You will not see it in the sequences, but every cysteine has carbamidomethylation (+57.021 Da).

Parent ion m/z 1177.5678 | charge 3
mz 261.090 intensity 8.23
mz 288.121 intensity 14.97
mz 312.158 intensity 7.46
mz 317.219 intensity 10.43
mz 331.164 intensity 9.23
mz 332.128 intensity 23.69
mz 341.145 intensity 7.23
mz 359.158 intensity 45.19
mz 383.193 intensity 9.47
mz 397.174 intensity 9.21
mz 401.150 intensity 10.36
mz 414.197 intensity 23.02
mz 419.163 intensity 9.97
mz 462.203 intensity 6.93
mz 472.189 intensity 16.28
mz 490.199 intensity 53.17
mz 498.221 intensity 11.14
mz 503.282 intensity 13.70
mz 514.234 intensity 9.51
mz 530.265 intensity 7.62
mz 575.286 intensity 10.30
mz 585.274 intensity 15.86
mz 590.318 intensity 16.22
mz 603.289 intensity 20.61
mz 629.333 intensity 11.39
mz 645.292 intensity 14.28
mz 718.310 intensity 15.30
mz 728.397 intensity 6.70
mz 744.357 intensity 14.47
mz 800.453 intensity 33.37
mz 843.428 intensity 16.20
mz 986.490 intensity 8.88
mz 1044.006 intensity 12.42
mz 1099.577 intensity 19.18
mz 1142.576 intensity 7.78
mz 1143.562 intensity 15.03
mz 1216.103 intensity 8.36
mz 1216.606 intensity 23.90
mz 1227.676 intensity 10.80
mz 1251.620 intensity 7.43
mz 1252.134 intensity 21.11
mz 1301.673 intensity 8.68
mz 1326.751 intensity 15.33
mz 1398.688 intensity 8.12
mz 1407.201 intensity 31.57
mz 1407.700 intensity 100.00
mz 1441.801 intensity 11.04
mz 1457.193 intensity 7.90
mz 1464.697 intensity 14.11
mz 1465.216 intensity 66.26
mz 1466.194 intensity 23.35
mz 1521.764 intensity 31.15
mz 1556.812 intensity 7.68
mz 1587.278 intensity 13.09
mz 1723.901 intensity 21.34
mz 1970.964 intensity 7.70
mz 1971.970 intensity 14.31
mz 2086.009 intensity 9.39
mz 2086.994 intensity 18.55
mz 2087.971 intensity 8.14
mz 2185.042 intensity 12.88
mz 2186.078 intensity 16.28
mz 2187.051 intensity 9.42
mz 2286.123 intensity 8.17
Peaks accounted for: 317.219 y3 +LGK | 503.282 y5 +GE | 590.318 y6 +S | 800.453 y8 +PL | 1099.577 y11 +GNQ | 1227.676 y12 +K | 1326.751 y13 +V | 1723.901 y17 | 1970.964 y19 +CS | 2086.009 y20 +D | 2185.042 y21 +V | 1142.576 y22(2+) +V | 1216.103 y23(2+) +F | 1251.620 y24(2+) +A | 1407.201 y27(2+) +PDV | 1464.697 y28(2+) +D | 359.158 b4 | 490.199 b5 +M | 603.289 b6 +I | 718.310 b7 +D | 1398.688 y27-17(2+) | 341.145 b4-18 | 472.189 b5-18 | 585.274 b6-18 | 331.164 a4 | 462.203 a5 | 575.286 a6 | 288.121 internal SAE | 312.158 internal PDV | 332.128 internal AEM | 383.193 internal PDVA | 419.163 internal SAEM | 530.265 internal PDVAF | 629.333 internal PDVAFV | 1407.700 y27(2+) M+1 | 1971.970 y19 M+1
Best hit: ASAEMIDPDVAFVVDCSPANDVKGNQPLSGELGK [very strong, 99%]
Formula: C150H240N40O54S2 | Theoretical neutral mass: 3529.6705 Da | Matched intensity: 60% | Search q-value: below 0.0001

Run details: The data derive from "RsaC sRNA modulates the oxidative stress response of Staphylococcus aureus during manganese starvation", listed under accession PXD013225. The sample material stems from Staphylococcus aureus. Protein digestion was performed with trypsin.